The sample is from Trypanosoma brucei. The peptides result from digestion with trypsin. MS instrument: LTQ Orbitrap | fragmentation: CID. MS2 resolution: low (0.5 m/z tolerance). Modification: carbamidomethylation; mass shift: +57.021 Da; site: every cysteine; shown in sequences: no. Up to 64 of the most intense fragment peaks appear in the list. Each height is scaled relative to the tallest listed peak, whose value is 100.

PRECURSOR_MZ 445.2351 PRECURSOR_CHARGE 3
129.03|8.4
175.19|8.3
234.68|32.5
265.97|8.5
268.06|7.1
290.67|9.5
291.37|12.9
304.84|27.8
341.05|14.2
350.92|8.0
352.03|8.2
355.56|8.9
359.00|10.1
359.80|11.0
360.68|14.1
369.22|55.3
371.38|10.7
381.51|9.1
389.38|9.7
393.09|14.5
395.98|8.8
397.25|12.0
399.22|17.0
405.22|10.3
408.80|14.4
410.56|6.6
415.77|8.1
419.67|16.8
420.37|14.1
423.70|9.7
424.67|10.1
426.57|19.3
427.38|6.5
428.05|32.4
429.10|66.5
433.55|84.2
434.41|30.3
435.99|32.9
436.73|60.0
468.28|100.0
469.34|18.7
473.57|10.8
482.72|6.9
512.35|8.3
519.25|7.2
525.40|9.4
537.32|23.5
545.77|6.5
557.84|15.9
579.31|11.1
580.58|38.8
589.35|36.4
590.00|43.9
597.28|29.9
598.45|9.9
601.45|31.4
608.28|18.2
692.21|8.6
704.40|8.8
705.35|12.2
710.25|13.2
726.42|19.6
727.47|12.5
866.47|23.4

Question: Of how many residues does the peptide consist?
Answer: Residues: 12.

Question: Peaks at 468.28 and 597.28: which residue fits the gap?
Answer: The gap is 129.00, which matches glutamate (E), residue mass 129.04.

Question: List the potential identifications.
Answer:
#1 GVKDHAEEPPVR (very strong, 99%)

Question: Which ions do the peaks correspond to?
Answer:
mz,ion
468.28,y4
433.55,b8^2
369.22,b7^2
580.58,b11^2
589.35,y10^2
234.68,y4^2
597.28,y5
304.84,b6^2
537.32,b5
866.47,b8
726.42,y6
469.34,y4 13C
608.28,b6
399.22,y7^2
579.31,y5-H2O
371.38,y3
424.67,b8-H2O^2
598.45,y5 13C
525.40,y9^2
175.19,y1
519.25,b5-H2O
268.06,b3-NH3
482.72,b9^2

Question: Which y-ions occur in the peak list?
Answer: y1, y3, y4, y5, y6, y7, y9 and y10.

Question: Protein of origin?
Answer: RRM domain-containing protein (Tb10.61.3120, Q388L9), residues 126 to 137.

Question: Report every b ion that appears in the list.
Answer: b5, b6, b7, b8, b9 and b11.